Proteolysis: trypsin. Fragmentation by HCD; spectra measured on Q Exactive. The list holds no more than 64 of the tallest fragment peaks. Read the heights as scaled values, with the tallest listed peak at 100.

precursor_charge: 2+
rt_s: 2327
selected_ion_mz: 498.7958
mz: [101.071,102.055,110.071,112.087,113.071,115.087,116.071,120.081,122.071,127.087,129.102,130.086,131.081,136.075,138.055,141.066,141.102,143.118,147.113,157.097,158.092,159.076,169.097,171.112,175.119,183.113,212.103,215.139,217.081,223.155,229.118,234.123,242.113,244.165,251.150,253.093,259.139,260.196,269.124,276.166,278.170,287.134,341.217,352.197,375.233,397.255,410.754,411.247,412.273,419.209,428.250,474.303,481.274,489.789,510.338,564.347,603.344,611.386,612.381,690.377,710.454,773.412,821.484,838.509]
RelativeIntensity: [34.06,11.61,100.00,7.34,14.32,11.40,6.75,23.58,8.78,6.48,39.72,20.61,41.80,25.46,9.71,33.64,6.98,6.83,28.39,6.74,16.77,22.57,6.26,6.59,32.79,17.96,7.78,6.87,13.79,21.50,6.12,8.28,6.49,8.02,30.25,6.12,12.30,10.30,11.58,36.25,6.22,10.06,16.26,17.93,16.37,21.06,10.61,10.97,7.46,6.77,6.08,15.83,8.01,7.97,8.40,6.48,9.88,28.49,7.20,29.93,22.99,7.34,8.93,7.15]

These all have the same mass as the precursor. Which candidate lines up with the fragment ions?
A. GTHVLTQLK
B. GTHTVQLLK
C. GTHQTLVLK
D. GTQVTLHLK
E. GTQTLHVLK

Pick D, GTQVTLHLK. Totals of matched b and y ions: 4 for A, 4 for B, 4 for C, 9 for D and 6 for E.

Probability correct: 0.99
Annotated peaks: imm(Q) 101.071; imm(H) 110.071; y1-H2O 129.102; y1-NH3 130.086; a2 131.081; b2-H2O 141.066; y1 147.113; b2 159.076; internal TL 215.139; internal LH-CO 223.155; internal LH 251.150; a3 259.139; y2 260.196; b3-H2O 269.124; b3 287.134; internal TLH 352.197; y3 397.255; y7-H2O^2 410.754; y7-NH3^2 411.247; p-H2O^2 489.789; y4 510.338; y5 611.386; y6 710.454; y7-NH3 821.484; y7 838.509